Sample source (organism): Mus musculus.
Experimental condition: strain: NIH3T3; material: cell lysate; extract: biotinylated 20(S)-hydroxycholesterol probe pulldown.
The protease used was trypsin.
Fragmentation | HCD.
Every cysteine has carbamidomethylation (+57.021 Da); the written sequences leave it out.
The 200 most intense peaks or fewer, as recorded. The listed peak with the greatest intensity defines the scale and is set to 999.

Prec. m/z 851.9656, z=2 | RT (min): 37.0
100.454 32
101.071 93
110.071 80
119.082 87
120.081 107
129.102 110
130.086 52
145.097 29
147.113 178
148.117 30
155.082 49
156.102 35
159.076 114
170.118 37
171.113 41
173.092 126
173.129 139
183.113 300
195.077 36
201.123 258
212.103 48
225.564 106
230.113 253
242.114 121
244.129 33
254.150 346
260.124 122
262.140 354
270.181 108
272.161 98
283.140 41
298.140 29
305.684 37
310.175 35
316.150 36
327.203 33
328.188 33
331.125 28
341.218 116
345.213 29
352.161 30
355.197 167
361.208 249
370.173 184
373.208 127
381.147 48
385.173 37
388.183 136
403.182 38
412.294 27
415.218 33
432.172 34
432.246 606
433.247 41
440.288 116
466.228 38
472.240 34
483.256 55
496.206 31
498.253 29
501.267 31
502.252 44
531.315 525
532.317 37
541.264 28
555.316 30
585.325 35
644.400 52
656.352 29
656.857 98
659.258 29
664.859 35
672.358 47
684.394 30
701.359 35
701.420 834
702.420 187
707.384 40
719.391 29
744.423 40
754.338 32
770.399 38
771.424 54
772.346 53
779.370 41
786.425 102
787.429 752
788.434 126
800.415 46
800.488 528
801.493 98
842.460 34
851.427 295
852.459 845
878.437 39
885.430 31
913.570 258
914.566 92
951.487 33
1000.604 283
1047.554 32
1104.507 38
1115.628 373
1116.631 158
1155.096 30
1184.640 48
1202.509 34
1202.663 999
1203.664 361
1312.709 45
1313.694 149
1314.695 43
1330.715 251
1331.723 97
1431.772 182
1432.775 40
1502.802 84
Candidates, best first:
#1 ISATQSDSLVGIVAVDK	confident
Modifications: none | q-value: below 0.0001 | Species: Mus musculus | Neutral mass: 1701.917 Da
Annotation:
1202.663	y12
701.420	y7
432.246	y4
800.488	y8
531.315	y5
1115.628	y11
1203.664	y12 M+1
262.140	y2
254.150	b3-18
183.113	b2-18
1000.604	y10
201.123	b2
913.570	y9
230.113	int(TQ)
1330.715	y13
361.208	y3
702.420	y7 M+1
1431.772	y14
147.113	y1
355.197	b4-18
1116.631	y11 M+1
1313.694	y13-17
173.129	a2
388.183	int(SATQ)
373.208	b4
173.092	int(AT)
260.124	int(SAT)
242.114	int(SAT-18)
341.218	int(GIVA)
159.076	int(SA)
129.102	y1-18
270.181	int(LVG)
786.425	y16-18^2
272.161	b3
801.493	y8 M+1
656.857	y13-18^2
1331.723	y13 M+1
101.071	immonium Q
914.566	y9 M+1
1502.802	y15
483.256	b5-18
772.346	b8-18
130.086	y1-17
644.400	y6
155.082	int(AT-18)
212.103	int(TQ-18)
1312.709	y13-18
1314.695	y13-17 M+1
433.247	y4 M+1
171.113	int(GI)
707.384	y14-18^2
1432.775	y14 M+1
403.182	int(SDSL)
532.317	y5 M+1
316.150	int(DSL)
432.172	int(TQSD)
415.218	y4-17
244.129	y2-18
501.267	b5
885.430	b9-18
148.117	y1 M+1
684.394	y7-17
145.097	int(AT-28)
345.213	a4
298.140	int(DSL-18)
331.125	int(QSD)